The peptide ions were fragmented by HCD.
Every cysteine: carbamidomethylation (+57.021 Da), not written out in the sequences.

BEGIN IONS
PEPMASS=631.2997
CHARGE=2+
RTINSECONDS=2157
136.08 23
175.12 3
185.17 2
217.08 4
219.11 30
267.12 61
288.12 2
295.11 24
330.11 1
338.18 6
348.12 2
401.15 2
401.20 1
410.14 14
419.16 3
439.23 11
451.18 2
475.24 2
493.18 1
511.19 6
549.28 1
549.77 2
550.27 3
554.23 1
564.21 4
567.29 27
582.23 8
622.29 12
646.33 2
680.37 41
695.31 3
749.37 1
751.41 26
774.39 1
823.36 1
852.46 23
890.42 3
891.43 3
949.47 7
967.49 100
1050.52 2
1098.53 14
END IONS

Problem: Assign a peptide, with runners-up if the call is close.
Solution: YMDTAIQTYR
Assignment confidence: 99%

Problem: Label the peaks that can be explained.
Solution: 136.08 imm. Y; 175.12 y1; 217.08 int. DT; 267.12 a2; 288.12 int. DTA; 295.11 b2; 330.11 int. MDT-H2O; 338.18 y2; 348.12 int. MDT; 401.20 int. DTAI; 410.14 b3; 419.16 int. MDTA; 439.23 y3; 475.24 y8-H2O(2+); 493.18 b4-H2O; 511.19 b4; 549.28 y4-H2O; 549.77 y9(2+); 550.27 y4-NH3; 554.23 a5; 567.29 y4; 582.23 b5; 622.29 precursor-H2O(2+); 680.37 y5; 695.31 b6; 751.41 y6; 823.36 b7; 852.46 y7; 949.47 y8-H2O; 967.49 y8; 1098.53 y9

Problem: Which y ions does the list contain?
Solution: y1, y2, y3, y4, y5, y6, y7, y8 and y9.

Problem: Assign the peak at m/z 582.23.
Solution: The peak at m/z 582.23 is b5: the first 5 residues (YMDTA), charge 1+.

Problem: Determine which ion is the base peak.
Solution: Ion y8 is the peak at m/z 967.49: the last 8 residues (DTAIQTYR), charge 1+.

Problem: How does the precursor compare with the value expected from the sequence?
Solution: Error +3.1 ppm vs. calculated m/z 631.2977.